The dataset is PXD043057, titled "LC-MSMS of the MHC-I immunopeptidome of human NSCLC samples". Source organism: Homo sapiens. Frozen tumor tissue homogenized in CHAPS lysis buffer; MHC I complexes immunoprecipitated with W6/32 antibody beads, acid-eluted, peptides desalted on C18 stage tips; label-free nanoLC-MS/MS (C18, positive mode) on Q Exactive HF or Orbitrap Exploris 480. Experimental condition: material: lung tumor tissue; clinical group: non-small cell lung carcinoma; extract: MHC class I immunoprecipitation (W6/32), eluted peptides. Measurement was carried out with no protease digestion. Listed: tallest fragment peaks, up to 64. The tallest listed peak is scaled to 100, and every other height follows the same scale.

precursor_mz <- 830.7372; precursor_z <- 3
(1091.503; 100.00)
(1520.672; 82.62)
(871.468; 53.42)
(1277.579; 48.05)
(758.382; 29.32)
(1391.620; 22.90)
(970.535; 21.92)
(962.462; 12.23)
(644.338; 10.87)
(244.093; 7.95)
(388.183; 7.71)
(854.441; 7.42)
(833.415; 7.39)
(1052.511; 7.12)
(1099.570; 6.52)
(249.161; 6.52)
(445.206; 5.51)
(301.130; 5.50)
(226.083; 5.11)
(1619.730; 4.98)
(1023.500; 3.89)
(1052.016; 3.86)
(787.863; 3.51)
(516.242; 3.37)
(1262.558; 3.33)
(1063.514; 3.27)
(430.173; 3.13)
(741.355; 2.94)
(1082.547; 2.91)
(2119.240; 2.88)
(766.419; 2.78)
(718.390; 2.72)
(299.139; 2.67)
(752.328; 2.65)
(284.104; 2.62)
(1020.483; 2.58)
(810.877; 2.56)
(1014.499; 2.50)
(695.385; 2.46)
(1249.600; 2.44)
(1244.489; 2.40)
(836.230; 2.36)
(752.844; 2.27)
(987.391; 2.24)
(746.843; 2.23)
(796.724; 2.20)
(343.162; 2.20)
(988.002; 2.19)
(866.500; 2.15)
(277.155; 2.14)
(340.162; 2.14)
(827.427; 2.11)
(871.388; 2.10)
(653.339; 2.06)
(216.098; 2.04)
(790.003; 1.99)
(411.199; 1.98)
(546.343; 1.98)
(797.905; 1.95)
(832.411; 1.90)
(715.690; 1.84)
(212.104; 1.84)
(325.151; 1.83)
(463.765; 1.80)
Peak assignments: y4 = 388.183; y5 = 445.206; y6 = 516.242; y7 = 644.338; y8 = 758.382; y9 = 871.468; y10 = 970.535; y11 = 1099.570; b2 = 277.155; b4 = 546.343; b6 = 718.390; b7 = 833.415; b8 = 962.462; b9 = 1091.503; b10 = 1277.579; b11 = 1391.620; b12 = 1520.672; b13 = 1619.730; b17^2 = 1023.500; b18^2 = 1052.016; y8-NH3 = 741.355; y9-NH3 = 854.441; y11-NH3 = 1082.547; b12-NH3^2 = 752.328; b17-H2O^2 = 1014.499; a2 = 249.161; a9 = 1063.514; PN internal = 212.104; NE-CO internal = 216.098; NE-H2O internal = 226.083; NE internal = 244.093; WN internal = 301.130; NEV-H2O internal = 325.151; AGPN internal = 340.162; NEV internal = 343.162; EWN internal = 430.173; b18^2 isotope = 1052.511
Peptide matches:
  YIIRGDDEEWNEVLNKAGPNAS 99%
Error: +3.0 ppm
Cleavages seen: 15 of 21
Protein: RNA cytidine acetyltransferase (NAT10, Q9H0A0)
Position in protein: 963-984
Taxon: Homo sapiens